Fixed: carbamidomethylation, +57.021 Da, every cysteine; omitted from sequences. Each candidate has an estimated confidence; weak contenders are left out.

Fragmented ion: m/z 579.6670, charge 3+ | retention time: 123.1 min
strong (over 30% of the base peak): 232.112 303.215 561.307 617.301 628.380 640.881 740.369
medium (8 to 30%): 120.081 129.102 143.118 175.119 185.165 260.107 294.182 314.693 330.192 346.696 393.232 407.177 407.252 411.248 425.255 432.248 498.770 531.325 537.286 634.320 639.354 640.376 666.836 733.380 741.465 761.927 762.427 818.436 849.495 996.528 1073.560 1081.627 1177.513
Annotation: a2 = 143.118, y1 = 175.119, y6++ = 314.693, b8++ = 425.255, b9++ = 498.770, y5 = 531.325, y6 = 628.380, b6 = 639.354, y7 = 741.465, b8 = 849.495, b9 = 996.528
Rank 1: AVNRPTPLM(+15.99)LPSVAVR
Certainty: 90%
Mods: oxidation on M9
Theoretical neutral mass: 1735.9767 Da
Precursor mass error: +1.4 ppm
Intensity explained: 30%
Cleavages seen: 6 of 15
Species: Mycobacterium tuberculosis
Measured neutral mass: 1735.979 Da
Order taken from the database: A1-T6, P7-L8, S12-V15

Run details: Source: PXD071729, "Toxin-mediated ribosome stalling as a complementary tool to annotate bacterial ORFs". Species of origin: Mycobacterium tuberculosis H37Rv. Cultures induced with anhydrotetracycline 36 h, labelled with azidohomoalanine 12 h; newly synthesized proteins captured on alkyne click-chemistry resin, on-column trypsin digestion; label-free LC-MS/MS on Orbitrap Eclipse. The proteins underwent trypsin digestion. The experiment used Orbitrap Eclipse as its mass spectrometer.